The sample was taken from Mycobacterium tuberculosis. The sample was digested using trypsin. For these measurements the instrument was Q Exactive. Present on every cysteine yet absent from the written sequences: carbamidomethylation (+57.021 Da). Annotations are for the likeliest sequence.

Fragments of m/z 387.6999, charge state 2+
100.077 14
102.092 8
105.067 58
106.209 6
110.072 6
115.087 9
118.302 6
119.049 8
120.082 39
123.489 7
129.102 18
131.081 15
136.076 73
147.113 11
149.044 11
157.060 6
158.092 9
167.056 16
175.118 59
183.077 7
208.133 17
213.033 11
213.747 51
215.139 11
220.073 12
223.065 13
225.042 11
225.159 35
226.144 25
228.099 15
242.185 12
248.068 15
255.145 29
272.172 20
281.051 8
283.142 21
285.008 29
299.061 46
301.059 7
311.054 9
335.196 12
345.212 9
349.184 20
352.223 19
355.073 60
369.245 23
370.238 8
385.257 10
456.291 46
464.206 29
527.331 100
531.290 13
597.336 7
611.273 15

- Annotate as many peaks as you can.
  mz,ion
175.118,y1
272.172,y2
385.257,y3
456.291,y4
527.331,y5
248.068,b2
158.092,y1-NH3
255.145,y2-NH3
220.073,a2

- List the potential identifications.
  SCAALPR
Confidence in the match: confident, 99%

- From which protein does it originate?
  Arylsulfatase (atsB, A0AB73YJS6), residues 296 to 302 (not unique: other genes encoding it, 3).

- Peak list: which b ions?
  b2.

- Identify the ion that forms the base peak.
  Peak m/z 527.331 -> y5: the last 5 residues (AALPR), charge 1+.